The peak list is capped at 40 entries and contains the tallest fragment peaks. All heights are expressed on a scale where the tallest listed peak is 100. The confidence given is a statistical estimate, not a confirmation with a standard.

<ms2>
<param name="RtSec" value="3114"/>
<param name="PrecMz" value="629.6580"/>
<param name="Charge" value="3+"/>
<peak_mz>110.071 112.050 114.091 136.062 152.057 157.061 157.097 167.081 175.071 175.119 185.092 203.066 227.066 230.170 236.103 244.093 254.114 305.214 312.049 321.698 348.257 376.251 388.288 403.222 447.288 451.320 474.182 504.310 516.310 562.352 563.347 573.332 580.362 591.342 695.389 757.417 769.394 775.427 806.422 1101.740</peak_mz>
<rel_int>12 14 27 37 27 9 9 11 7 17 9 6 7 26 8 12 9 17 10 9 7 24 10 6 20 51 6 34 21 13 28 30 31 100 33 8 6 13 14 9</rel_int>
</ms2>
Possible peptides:
1) (+304.21)-AAGSPSSSDQDEK(+304.21) - 0.99
Precursor error: +0.4 ppm | Share of listed intensity explained: 67% | Bonds covered: 8 of 12 | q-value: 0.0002 | Observed mass: 1885.952 Da | Residues the ladder does not order: P5-S6, S7-Q10
Fragment ions:
mz,ion
157.061,int. SS-H2O
157.097,int. SP-CO
167.081,int. SP-H2O
175.071,int. SS
185.092,int. SP
203.066,int. SD
244.093,int. DQ
305.214,whole tag
348.257,a_1
376.251,b_1
403.222,y_4-H2O^2
447.288,b_2
451.320,y_1
474.182,int. PSSSD
504.310,b_3
562.352,y_2-H2O
563.347,a_4
573.332,b_4-H2O
580.362,y_2
591.342,b_4
695.389,y_3
757.417,b_6-H2O
775.427,b_6
806.422,y_4-NH3

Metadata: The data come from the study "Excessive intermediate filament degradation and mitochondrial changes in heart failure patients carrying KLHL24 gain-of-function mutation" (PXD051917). The sample analysed here came from Homo sapiens. The digestion used trypsin. Run on Orbitrap Exploris 480, fragmented with HCD.